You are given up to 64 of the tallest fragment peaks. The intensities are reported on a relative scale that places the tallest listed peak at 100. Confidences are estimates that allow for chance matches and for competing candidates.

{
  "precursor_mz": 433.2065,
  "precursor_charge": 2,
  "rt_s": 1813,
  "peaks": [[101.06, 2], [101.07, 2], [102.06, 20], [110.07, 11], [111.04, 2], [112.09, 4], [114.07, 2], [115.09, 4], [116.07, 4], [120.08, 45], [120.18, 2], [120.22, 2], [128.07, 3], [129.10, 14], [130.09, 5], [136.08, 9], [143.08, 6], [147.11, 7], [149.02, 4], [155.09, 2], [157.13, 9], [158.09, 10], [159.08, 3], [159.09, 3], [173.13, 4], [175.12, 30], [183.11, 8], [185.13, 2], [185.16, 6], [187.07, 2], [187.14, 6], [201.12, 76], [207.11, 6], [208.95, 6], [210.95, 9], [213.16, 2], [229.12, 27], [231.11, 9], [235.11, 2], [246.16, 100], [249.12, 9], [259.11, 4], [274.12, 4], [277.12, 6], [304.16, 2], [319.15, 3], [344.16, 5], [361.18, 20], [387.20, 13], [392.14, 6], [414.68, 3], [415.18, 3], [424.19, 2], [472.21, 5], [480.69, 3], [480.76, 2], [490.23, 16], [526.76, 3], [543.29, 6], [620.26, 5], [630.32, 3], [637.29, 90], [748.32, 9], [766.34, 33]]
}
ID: VEFEDAR
Confidence: 0.99
Formula: C37H56N10O14; Calculated mass: 864.3977 Da; Precursor mass error: +0.8 ppm; Matched intensity: 72%; Neutral mass: 864.398 Da
Assignments: y2 (246.16) | y5 (637.29) | a2 (201.12) | imm(F) (120.08) | y6 (766.34) | y1 (175.12) | b2 (229.12) | imm(E) (102.06) | y3 (361.18) | y4 (490.23) | y1-NH3 (158.09) | y6-H2O (748.32) | internal EF-CO (249.12) | internal FED (392.14) | internal EF (277.12) | y4-H2O (472.21) | y3-NH3 (344.16) | imm(R-NH3) (112.09) | internal EF-H2O (259.11) | internal DA-CO (159.08) | y5++ (319.15) | internal DA (187.07)

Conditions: The material is from Drosophila melanogaster. The protein sample was treated with trypsin for digestion. Setup: Q Exactive, HCD.